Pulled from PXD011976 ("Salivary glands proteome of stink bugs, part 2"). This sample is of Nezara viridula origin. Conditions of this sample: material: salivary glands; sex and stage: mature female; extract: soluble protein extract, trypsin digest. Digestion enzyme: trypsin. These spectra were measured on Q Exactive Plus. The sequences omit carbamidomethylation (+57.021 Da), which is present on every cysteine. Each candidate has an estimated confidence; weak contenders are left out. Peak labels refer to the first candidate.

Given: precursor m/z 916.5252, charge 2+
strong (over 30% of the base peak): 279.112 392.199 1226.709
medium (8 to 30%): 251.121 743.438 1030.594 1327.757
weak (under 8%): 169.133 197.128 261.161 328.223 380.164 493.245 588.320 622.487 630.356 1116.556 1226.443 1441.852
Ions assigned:
630.356  y6
743.438  y7 +L
1030.594  y10 +STV
1226.709  y12 +PV
1327.757  y13 +T
279.112  b2 +MF
392.199  b3 +I
588.320  b5-H2O
251.121  a2
169.133  internal-PV-CO
197.128  internal-PV
261.161  internal-FI
328.223  internal-ILT
Best hit: MFILTPVSTVLQNLGAK [0.90]
PTMs: none
Chemical formula: C84H142N20O23S
Theoretical neutral mass: 1831.0277 Da
Precursor error: +4.4 ppm
Matched intensity: 87%
Bond coverage: 7 of 16
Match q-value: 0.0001
From protein: Prefoldin subunit 1 (NEZAVI_LOCUS15448, A0A9P0MWP4)
Residues: 67-83
Organism: Nezara viridula
Order taken from the database: M1-F2, P6-V7, S8-V10, Q12-K17